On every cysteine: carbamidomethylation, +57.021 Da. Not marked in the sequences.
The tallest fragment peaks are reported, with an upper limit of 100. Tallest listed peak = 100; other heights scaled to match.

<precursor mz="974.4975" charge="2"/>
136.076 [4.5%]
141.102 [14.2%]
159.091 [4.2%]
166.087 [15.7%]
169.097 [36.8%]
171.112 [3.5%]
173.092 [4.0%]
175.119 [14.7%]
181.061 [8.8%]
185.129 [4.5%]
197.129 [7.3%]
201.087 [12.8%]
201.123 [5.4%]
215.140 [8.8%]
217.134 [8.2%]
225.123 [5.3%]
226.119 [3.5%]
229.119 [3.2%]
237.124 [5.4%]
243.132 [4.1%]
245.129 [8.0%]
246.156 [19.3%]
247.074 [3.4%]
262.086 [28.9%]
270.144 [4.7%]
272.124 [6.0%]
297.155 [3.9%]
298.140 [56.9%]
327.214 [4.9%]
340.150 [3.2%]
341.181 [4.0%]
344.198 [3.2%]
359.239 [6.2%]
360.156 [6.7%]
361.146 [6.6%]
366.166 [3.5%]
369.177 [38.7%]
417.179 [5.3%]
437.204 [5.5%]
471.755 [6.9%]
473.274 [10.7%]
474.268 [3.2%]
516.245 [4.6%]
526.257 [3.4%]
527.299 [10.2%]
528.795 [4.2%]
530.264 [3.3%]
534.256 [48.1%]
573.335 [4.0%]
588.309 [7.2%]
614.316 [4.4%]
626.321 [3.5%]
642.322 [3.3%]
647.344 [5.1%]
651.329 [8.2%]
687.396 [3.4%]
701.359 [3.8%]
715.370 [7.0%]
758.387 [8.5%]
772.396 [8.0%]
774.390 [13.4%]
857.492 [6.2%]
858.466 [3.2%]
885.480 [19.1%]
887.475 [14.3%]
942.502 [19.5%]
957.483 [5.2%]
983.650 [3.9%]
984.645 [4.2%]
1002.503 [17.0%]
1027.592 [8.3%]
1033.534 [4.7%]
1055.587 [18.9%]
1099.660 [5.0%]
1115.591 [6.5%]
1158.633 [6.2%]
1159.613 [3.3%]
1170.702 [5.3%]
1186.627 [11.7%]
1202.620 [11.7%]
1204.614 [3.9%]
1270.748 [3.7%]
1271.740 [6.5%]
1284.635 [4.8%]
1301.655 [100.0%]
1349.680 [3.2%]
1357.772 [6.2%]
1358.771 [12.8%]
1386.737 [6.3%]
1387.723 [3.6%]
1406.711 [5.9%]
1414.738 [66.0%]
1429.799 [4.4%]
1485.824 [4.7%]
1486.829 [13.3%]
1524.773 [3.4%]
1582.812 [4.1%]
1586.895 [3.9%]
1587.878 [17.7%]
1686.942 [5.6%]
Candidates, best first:
- RAVAESTGLGLMDLPAEAF, secure, 99%
Modifications: none
Theoretical neutral mass: 1946.9772 Da
Intensity explained: 49%
Backbone bonds with an ion: 14 of 18
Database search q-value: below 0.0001
Precursor neutral mass: 1946.980 Da
Residues whose order the peaks leave open: R1-V3, A4-E5, S6-T7
Peak assignments: 166.09 y1, 237.12 y2, 366.17 y3, 437.20 y4, 534.26 y5, 647.34 y6, 327.21 b3, 527.30 b5, 715.37 b7, 772.40 b8, 885.48 b9, 942.50 b10, 471.76 b10(2+), 1055.59 b11, 1186.63 b12, 1301.66 b13, 651.33 b13(2+), 1414.74 b14, 516.25 y5-H2O, 1284.64 b13-NH3, 642.32 b13-H2O(2+), 1027.59 a11, 1158.63 a12, 1386.74 a14, 272.12 AEA internal, 298.14 PAE internal, 369.18 PAEA internal, 417.18 GLMD internal

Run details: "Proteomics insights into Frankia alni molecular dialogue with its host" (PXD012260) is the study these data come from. The origin of the sample is Frankia alni ACN14a. Recorded for this sample: strain: ACN14a. The peptides come from proteins digested with trypsin. MS/MS acquired on Q Exactive.